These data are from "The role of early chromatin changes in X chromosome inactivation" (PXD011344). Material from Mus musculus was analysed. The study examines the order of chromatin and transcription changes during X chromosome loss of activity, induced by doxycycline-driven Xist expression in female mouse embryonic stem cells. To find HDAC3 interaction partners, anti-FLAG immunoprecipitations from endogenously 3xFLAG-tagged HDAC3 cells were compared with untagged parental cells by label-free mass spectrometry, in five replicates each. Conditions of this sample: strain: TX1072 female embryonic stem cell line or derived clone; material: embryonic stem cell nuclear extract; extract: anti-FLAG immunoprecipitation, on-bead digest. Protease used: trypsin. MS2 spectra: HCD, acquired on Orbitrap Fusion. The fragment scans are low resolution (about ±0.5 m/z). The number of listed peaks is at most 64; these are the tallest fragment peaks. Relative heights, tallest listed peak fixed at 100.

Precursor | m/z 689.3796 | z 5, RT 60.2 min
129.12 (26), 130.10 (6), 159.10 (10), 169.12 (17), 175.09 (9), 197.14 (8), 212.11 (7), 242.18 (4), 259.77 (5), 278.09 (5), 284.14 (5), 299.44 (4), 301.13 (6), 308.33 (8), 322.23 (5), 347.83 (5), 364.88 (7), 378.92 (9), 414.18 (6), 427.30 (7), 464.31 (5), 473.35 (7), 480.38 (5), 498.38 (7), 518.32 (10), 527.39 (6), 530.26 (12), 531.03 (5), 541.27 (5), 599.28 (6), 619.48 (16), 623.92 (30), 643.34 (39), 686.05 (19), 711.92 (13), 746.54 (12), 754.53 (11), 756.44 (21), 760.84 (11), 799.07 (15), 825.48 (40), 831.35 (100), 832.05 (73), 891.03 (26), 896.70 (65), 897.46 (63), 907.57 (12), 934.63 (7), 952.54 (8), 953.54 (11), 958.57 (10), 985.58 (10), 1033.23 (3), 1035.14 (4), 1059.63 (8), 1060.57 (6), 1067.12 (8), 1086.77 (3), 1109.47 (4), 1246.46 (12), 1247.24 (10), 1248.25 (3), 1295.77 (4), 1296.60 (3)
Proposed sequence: TKDGQILPVPNVVVRDVACGANHTLVLDSQKR
Confidence: 99%
Modified residues: none
Molecular formula: C148H252N46O46S
Theoretical neutral mass: 3441.8515 Da
Mass error: +2.9 ppm
Bonds covered: 13 of 31
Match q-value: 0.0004
Protein: Protein RCC2 (Rcc2, Q8BK67)
Species: Mus musculus
Neutral mass: 3441.862 Da
Residues whose order the peaks leave open: T1-Q5, V12-A21, N22-H23, L25-V26, L27-D28, S29-K31
Labelled peaks:
129.12 26 unassigned
130.10 6 unassigned
159.10 10 unassigned
169.12 17 unassigned
175.09 9 y1
197.14 8 unassigned
212.11 7 b2-H2O
242.18 4 unassigned
259.77 5 y4 2+
278.09 5 unassigned
284.14 5 unassigned
299.44 4 unassigned
301.13 6 unassigned
308.33 8 unassigned
322.23 5 b6 2+
347.83 5 unassigned
364.88 7 unassigned
378.92 9 b7 2+
414.18 6 unassigned
427.30 7 b8 2+
464.31 5 unassigned
473.35 7 unassigned
480.38 5 unassigned
498.38 7 unassigned
518.32 10 y4
527.39 6 unassigned
530.26 12 b5
531.03 5 unassigned
541.27 5 unassigned
599.28 6 unassigned
619.48 16 unassigned
623.92 30 unassigned
643.34 39 b6
686.05 19 precursor-H2O 5+
711.92 13 b21 3+
746.54 12 y6
754.53 11 unassigned
756.44 21 b7
760.84 11 y21 3+
799.07 15 y22 3+
825.48 40 a8 or y23-H2O 3+
831.35 100 y23 3+
832.05 73 unassigned
891.03 26 unassigned
896.70 65 y25 3+
897.46 63 unassigned
907.57 12 unassigned
934.63 7 b9-H2O
952.54 8 b9
953.54 11 unassigned
958.57 10 y8
985.58 10 unassigned
1033.23 3 unassigned
1035.14 4 unassigned
1059.63 8 y9
1060.57 6 y9 13C
1067.12 8 b21 2+
1086.77 3 unassigned
1109.47 4 unassigned
1246.46 12 y23 2+
1247.24 10 unassigned
1248.25 3 unassigned
1295.77 4 y24 2+
1296.60 3 unassigned